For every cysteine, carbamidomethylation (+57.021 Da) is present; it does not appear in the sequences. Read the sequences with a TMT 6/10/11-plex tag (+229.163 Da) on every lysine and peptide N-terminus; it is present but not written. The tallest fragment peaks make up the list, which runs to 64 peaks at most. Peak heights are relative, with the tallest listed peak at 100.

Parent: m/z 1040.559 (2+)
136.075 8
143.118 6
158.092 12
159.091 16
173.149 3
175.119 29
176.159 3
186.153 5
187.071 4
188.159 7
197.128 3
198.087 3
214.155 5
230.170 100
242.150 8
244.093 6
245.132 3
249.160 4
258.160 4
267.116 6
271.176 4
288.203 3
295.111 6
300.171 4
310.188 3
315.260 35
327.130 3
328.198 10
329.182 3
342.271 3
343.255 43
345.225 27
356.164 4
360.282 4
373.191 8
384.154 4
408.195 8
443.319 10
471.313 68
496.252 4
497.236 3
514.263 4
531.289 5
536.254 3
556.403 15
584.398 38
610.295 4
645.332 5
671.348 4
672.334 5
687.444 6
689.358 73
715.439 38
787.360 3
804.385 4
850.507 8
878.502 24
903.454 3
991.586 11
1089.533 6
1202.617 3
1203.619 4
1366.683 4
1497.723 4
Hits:
- IQLMYIWVDGTGEGLR - near certain
Molecular formula: C92[13C]4H151N22[15N]O26S
Calculated mass: 2079.1026 Da
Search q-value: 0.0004
Order not shown by the fragments: G10-T11, G12-E13
Labelled peaks:
  136.075 imm. Y
  158.092 y1-NH3
  159.091 imm. W
  175.119 y1
  187.071 internal-GE
  214.155 internal-QL-CO
  230.170 cleaved tag
  242.150 internal-QL
  244.093 internal-GEG
  245.132 internal-LM
  267.116 internal-MY-CO
  271.176 y2-NH3
  288.203 y2
  295.111 internal-MY
  300.171 internal-IW
  315.260 a1
  328.198 y3-NH3
  343.255 b1
  345.225 y3
  373.191 internal-QLM
  408.195 internal-LMY
  443.319 a2
  471.313 b2
  514.263 y5-NH3
  531.289 y5
  536.254 internal-QLMY
  556.403 a3
  584.398 b3
  671.348 y7-H2O
  672.334 y7-NH3
  687.444 a4
  689.358 y7
  715.439 b4
  787.360 y8-NH3
  804.385 y8
  850.507 a5
  878.502 b5
  903.454 y9
  991.586 b6
  1089.533 y10
  1202.617 y11
  1203.619 y11 isotope

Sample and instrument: Species: Rattus norvegicus. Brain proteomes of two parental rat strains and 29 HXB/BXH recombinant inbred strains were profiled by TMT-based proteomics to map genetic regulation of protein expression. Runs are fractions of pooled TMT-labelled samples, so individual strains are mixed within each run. The digesting enzyme was trypsin. Fragmentation by HCD; spectra measured on Orbitrap Fusion.